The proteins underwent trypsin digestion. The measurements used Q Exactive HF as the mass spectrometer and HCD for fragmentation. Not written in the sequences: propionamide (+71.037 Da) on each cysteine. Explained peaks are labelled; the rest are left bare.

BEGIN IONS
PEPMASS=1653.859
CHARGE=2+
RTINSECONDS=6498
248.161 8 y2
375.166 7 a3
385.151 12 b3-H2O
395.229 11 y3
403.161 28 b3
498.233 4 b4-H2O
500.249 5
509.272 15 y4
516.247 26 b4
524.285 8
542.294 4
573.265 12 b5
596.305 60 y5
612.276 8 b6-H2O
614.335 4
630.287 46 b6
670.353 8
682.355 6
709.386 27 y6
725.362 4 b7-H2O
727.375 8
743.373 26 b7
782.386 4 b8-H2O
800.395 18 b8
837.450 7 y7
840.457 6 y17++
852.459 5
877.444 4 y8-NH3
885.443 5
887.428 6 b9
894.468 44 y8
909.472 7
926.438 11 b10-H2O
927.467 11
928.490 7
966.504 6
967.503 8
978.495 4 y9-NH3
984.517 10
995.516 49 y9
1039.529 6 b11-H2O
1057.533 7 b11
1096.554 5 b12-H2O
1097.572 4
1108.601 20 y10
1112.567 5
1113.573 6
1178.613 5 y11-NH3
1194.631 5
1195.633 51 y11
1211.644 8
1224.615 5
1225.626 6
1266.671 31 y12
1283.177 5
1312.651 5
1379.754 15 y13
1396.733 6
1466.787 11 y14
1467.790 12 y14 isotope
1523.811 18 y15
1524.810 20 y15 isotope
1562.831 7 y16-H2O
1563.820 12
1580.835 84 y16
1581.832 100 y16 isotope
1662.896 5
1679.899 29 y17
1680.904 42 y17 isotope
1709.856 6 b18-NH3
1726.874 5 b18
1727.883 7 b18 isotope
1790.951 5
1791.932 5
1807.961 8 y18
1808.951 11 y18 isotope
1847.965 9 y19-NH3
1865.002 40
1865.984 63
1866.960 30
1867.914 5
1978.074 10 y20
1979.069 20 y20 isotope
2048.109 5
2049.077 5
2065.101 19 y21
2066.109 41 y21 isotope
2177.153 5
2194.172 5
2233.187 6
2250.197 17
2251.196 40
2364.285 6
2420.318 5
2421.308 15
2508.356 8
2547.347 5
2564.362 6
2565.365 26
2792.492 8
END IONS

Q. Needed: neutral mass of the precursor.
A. Applying (m/z − 1.00728) × 2 yields 3305.703 Da.

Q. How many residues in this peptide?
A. Length: 34 residues.

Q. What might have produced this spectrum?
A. (+42.01)-SSWLGGLGSGLGQSLGQVGGSLASLTGQISNFTK [almost certain]

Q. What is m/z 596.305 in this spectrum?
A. The peak at m/z 596.305 is y5: the last 5 residues (SNFTK), charge 1+.

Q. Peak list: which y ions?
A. y2, y3, y4, y5, y6, y7, y8, y9, y10, y11, y12, y13, y14, y15, y16, y17, y18, y20 and y21.